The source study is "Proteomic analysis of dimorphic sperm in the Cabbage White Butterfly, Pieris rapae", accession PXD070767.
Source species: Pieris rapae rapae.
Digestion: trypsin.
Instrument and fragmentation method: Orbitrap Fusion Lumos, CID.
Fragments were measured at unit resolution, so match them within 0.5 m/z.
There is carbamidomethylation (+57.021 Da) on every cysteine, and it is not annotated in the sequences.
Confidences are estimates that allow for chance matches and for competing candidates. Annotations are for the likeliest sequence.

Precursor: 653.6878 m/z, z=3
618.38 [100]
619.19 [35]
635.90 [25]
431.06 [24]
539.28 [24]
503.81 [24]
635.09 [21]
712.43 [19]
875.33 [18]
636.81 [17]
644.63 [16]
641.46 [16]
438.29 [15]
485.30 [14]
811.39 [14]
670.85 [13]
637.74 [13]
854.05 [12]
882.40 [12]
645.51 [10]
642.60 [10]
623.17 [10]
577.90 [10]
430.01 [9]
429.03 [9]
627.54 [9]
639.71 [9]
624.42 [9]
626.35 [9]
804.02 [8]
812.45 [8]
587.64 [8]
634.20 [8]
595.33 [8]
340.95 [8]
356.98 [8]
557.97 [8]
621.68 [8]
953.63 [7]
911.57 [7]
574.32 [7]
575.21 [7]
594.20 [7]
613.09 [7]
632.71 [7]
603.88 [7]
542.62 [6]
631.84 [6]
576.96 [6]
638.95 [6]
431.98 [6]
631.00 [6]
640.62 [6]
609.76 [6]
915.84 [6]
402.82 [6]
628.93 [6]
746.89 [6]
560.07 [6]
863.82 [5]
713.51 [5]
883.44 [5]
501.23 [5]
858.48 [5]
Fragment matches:
485.30: y(4)
712.43: y(6) +VQ
811.39: y(7) +V
882.40: y(8) +A
953.63: y(9) +A
854.05: y(15)++
911.57: y(16)++ +D
875.33: b(7)
438.29: b(7)++
503.81: b(8)++ +M
539.28: b(9)++ +A
595.33: y(5)-H2O
623.17: b(5)-H2O
713.51: y(6) isotope
812.45: y(7) isotope
883.44: y(8) isotope
Possible identities:
1. HDFQLYAMAAVVQPIKK (high, 99%)
Monoisotopic mass: 1958.0448 Da
Order not fixed by the main ion series: F3-A7, V12-Q13, P14-K17